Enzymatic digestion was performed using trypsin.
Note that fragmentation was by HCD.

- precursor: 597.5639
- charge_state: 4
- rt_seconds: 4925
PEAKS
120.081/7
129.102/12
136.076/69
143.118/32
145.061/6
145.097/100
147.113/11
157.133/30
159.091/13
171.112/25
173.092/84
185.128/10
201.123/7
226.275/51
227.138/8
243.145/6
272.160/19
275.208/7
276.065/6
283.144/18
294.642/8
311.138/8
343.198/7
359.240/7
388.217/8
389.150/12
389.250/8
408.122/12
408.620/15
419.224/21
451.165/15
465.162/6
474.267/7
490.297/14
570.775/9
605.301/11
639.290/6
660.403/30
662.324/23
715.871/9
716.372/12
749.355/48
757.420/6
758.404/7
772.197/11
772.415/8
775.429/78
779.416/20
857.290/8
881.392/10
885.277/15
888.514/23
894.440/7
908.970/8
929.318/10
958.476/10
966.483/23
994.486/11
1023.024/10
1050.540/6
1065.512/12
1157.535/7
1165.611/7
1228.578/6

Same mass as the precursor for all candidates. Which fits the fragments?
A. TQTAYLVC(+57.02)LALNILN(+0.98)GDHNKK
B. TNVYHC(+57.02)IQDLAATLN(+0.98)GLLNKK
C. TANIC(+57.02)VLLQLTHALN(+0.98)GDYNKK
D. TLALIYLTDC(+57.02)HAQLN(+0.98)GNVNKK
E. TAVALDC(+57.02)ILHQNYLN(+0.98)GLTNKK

Option E: TAVALDC(+57.02)ILHQNYLN(+0.98)GLTNKK.

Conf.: 99%
Annotated peaks: 129.102 -> y1-H2O, 136.076 -> immonium Y, 143.118 -> int(AV-CO), 145.097 -> a2, 147.113 -> y1, 157.133 -> int(AL-CO), 171.112 -> int(AV), 173.092 -> b2, 185.128 -> int(AL), 243.145 -> int(NK), 272.160 -> b3, 275.208 -> y2, 276.065 -> int(DC(+57.02)), 343.198 -> b4, 388.217 -> y7++, 389.150 -> int(LDC(+57.02)), 389.250 -> y3, 490.297 -> y4, 660.403 -> y6, 715.871 -> y12++, 716.372 -> y12++ M+1, 757.420 -> y7-H2O, 758.404 -> y7-NH3, 772.415 -> y13++, 775.429 -> y7, 888.514 -> y8, 908.970 -> y15++, 966.483 -> y16++, 1023.024 -> y17++, 1165.611 -> y10